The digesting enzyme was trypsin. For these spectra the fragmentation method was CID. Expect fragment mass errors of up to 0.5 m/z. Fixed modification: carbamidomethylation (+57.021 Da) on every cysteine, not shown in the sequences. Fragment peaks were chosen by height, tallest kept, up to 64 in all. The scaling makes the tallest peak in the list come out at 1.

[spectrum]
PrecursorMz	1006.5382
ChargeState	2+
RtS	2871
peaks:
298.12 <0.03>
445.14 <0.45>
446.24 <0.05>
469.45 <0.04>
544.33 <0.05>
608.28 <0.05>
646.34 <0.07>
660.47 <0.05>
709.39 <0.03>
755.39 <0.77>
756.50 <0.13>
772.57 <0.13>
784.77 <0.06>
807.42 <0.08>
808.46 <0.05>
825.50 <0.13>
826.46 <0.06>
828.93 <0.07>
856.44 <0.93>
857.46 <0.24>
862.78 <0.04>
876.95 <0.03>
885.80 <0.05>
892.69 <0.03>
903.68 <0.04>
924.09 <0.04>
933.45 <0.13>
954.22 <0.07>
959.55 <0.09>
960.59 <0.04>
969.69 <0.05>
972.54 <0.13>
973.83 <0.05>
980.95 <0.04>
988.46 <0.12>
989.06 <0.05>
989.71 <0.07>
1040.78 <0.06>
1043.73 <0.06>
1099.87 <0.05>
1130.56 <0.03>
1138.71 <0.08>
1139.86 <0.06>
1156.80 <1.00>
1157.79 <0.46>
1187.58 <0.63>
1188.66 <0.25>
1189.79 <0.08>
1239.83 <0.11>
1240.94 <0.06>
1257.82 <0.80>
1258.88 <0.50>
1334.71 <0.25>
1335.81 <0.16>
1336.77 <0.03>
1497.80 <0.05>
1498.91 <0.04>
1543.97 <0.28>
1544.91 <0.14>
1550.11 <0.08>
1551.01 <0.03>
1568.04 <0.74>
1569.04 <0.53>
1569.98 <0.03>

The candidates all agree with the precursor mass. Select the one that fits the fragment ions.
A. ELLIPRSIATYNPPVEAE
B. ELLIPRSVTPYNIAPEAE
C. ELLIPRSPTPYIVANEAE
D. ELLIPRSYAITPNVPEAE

Final answer: D, ELLIPRSYAITPNVPEAE. b and y ion matches: 9 for A, 9 for B, 7 for C and 18 for D.

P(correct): 99%
What each peak is: 445.14 = y4; 446.24 = y4 isotope; 469.45 = b4; 544.33 = y5; 755.39 = y7; 756.50 = y7 isotope; 772.57 = y14++; 828.93 = y15++; 856.44 = y8; 857.46 = y8 isotope; 885.80 = y16++; 969.69 = y9; 972.54 = b8; 1040.78 = y10; 1043.73 = b9; 1138.71 = b10-H2O; 1139.86 = b10-H2O isotope; 1156.80 = b10; 1157.79 = b10 isotope; 1239.83 = b11-H2O; 1240.94 = b11-H2O isotope; 1257.82 = b11; 1258.88 = b11 isotope; 1543.97 = y14; 1544.91 = y14 isotope; 1550.11 = b14-H2O; 1568.04 = b14; 1569.04 = b14 isotope